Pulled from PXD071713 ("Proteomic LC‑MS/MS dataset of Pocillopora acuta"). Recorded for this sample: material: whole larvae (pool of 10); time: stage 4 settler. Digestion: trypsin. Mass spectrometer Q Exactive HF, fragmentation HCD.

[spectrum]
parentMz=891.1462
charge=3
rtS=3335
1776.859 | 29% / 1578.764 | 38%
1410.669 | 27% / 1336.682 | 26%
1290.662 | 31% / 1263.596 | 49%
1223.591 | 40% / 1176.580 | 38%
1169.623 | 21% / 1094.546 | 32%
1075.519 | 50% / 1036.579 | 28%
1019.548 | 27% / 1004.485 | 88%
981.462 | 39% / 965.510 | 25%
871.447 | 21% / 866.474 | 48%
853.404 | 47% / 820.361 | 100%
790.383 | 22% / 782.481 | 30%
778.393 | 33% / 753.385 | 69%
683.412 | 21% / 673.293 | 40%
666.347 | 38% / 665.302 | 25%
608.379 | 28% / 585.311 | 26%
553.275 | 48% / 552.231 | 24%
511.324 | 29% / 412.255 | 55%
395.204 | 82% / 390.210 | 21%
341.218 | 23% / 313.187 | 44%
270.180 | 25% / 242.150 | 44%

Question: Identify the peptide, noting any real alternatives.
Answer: VVAAAVTLGIPTPAFSTALAFYDGYR
Estimated confidence: 0.99
Alternatives: none found

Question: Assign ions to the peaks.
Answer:
  242.150 internal VAA
  270.180 b3+
  313.187 internal VAAA
  341.218 b4+
  395.204 y3+
  412.255 b5+
  511.324 b6+
  673.293 y5+
  782.481 b9+
  820.361 y6+
  1004.485 y8+
  1075.519 y9+
  1263.596 y11+
  1410.669 y12+
  1578.764 y14+
  1776.859 y16+

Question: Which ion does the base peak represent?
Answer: The peak at m/z 820.361 is y6+: the last 6 residues (FYDGYR), charge 1+.

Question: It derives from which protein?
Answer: 6-phosphogluconate dehydrogenase, decarboxylating (PMEA_00016670, A0AAU9VSZ5, Pocillopora meandrina), residues 426 to 451.

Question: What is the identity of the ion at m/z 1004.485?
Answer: m/z 1004.485 represents y8+, namely the last 8 residues (LAFYDGYR), charge 1+.

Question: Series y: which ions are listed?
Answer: y3, y5, y6, y8, y9, y11, y12, y14 and y16.